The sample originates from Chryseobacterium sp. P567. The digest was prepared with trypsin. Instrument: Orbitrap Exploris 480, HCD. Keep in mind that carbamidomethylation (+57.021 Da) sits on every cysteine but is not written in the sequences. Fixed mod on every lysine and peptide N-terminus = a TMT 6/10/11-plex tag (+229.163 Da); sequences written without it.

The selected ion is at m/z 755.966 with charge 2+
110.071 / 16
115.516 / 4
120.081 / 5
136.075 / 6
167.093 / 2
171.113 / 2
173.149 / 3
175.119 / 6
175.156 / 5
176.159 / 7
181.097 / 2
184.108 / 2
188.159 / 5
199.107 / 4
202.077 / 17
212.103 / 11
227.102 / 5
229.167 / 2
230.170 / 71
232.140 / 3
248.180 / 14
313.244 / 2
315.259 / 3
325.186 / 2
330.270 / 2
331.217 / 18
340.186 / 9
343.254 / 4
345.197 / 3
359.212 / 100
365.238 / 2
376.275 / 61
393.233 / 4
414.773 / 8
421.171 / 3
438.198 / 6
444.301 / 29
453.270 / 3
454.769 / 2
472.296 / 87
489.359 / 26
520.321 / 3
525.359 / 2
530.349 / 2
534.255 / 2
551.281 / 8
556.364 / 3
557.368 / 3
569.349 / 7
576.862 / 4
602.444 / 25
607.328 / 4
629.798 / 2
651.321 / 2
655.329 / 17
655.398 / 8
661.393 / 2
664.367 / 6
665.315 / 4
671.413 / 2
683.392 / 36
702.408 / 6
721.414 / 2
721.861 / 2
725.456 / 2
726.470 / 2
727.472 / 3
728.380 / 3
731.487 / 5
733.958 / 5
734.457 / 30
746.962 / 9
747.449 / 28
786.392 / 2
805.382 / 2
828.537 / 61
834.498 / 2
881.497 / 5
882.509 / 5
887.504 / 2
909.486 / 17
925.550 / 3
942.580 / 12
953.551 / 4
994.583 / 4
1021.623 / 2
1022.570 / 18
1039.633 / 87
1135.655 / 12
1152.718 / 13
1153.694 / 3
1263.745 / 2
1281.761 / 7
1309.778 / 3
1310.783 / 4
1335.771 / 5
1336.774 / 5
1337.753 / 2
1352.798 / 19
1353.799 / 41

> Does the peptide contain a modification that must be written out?
No modification to report.

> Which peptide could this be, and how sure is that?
{"ELPNPELIK": "confident, 99%"}

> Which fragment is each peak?
376.275 y1, 489.359 y2, 602.444 y3, 731.487 y4, 828.537 y5, 414.773 y5^2, 942.580 y6, 1039.633 y7, 520.321 y7^2, 1152.718 y8, 576.862 y8^2, 359.212 b1, 472.296 b2, 569.349 b3, 683.392 b4, 909.486 b6, 1022.570 b7, 1135.655 b8, 925.550 y6-17, 1021.623 y7-18, 331.217 a1, 444.301 a2, 655.398 a4, 881.497 a6, 994.583 a7, 746.962 parent-18^2, 747.449 parent-17^2, 184.108 internal-PN-28, 199.107 internal-PE-28, 212.103 internal-PN, 227.102 internal-PE, 325.186 internal-LPN, 340.186 internal-PEL, 438.198 internal-PNPE, 453.270 internal-PELI, 551.281 internal-PNPEL, 664.367 internal-PNPELI, 230.170 cleaved tag

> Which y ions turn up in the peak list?
y1, y2, y3, y4, y5, y6, y7 and y8.

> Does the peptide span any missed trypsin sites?
Count: 0.

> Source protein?
FAD:protein FMN transferase (EG352_07675, A0AAD0YSX1, Chryseobacterium indologenes), residues 111 to 119.

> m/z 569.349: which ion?
m/z 569.349 = b3; the first 3 residues (ELP), charge 1+.